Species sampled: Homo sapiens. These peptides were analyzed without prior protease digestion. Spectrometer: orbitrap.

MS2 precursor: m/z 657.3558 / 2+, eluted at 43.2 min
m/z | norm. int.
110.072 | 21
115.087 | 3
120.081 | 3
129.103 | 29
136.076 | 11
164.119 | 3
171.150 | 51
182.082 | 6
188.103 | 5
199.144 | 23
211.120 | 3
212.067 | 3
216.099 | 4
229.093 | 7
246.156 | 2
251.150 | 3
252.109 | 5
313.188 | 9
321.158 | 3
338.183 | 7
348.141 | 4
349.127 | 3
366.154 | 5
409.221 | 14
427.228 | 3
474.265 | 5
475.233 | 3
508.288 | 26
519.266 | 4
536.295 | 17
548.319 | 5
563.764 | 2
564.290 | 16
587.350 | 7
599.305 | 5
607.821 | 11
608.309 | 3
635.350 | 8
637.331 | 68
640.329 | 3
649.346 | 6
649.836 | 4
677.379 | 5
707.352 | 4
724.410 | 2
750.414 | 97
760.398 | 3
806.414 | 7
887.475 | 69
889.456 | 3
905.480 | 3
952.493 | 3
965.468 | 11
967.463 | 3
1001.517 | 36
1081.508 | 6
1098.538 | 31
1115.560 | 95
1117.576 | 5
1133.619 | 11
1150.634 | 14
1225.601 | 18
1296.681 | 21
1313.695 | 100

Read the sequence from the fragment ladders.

For the precursor at m/z 657.3558 in charge state 2+, the neutral mass is 1312.697 Da.

Reading from the C-terminal end, the y series starts at water plus a proton (19.018):
y1 182.082: +163.064 = Y
y2 338.183: +156.101 = R
y3 409.221: +71.038 = A
y4 508.288: +99.067 = V
y5 637.331: +129.043 = E
y6 750.414: +113.083 = L/I
y7 887.475: +137.061 = H
y8 1001.517: +114.042 = N
y9 1115.560: +114.043 = N
Spacing between the final y ion and MH+: 198.14 = a mass that would fit V + V

b fragments, read from the N-terminus, starting with one proton (1.007):
b2 199.144: +198.137 = a mass that would fit V + V
b3 313.188: +114.044 = N
b4 427.228: +114.040 = N
b5 564.290: +137.062 = H
b6 677.379: +113.089 = L/I
b7 806.414: +129.035 = E
b8 905.480: +99.066 = V
MH+ less water exceeds the last b ion by 390.21, corresponding to a gap that this step does not resolve

Result: (198.137 Da)NNHLEVARY, incomplete where a mass is shown. Mass does not tell L from I, so L stands for either.

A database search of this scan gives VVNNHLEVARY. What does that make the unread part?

Gap 198.137 -> VV (198.137)
Whole peptide: calculated 1312.689 Da, measured 1312.697.

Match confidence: 99%
Annotated peaks:
| m/z | ion |
|---|---|
| 110.072 | imm H |
| 136.076 | imm Y |
| 171.150 | a2 |
| 182.082 | y1 |
| 199.144 | b2 |
| 229.093 | internal NN |
| 251.150 | internal HL |
| 252.109 | internal NH |
| 313.188 | b3 |
| 321.158 | y2-NH3 |
| 338.183 | y2 |
| 366.154 | internal NNH |
| 409.221 | y3 |
| 427.228 | b4 |
| 508.288 | y4 |
| 536.295 | a5 |
| 564.290 | b5 |
| 599.305 | y10-NH3²⁺ |
| 607.821 | y10²⁺ |
| 637.331 | y5 |
| 677.379 | b6 |
| 750.414 | y6 |
| 806.414 | b7 |
| 887.475 | y7 |
| 905.480 | b8 |
| 1001.517 | y8 |
| 1098.538 | y9-NH3 |
| 1115.560 | y9 |
| 1313.695 | precursor |